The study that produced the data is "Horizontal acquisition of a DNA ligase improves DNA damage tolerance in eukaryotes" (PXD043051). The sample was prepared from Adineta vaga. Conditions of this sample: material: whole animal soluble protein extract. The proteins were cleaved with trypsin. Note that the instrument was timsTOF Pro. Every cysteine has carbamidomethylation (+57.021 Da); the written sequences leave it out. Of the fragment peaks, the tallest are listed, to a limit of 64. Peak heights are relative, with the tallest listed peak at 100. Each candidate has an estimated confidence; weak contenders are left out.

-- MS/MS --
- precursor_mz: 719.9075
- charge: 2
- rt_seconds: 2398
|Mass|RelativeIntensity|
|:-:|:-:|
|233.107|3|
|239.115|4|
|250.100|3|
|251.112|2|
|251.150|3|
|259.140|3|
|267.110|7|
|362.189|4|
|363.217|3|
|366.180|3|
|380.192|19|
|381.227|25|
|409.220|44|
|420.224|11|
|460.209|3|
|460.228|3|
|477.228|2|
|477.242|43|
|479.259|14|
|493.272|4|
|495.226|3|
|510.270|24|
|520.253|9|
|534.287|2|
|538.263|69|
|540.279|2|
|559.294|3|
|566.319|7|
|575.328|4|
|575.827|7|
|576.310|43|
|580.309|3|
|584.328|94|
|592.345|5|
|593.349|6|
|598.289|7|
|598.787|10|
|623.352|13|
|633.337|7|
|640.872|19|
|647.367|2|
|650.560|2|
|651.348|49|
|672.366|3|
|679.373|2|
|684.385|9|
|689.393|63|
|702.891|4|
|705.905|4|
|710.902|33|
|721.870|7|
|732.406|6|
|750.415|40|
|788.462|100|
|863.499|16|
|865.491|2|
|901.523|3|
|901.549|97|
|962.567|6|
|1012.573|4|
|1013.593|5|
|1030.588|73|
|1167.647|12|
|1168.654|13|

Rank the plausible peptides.
1. ASIHEIVLVGGSTR: 0.99

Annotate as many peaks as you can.
239.115 [internal HE-28]; 251.150 [internal IH]; 259.140 [y2-17]; 267.110 [internal HE]; 380.192 [internal IHE]; 381.227 [a4]; 409.220 [b4]; 420.224 [y4]; 477.242 [y5]; 479.259 [internal HEIV]; 510.270 [a5]; 520.253 [b5-18]; 538.263 [b5]; 575.328 [y11-18^2]; 576.310 [y6]; 584.328 [y11^2]; 623.352 [a6]; 633.337 [b6-18]; 640.872 [y12^2]; 651.348 [b6]; 672.366 [y7-17]; 684.385 [y13^2]; 689.393 [y7]; 710.902 [p-18^2]; 732.406 [b7-18]; 750.415 [b7]; 788.462 [y8]; 863.499 [b8]; 901.549 [y9]; 962.567 [b9]; 1012.573 [y10-18]; 1030.588 [y10]; 1167.647 [y11]; 1168.654 [y11 isotope]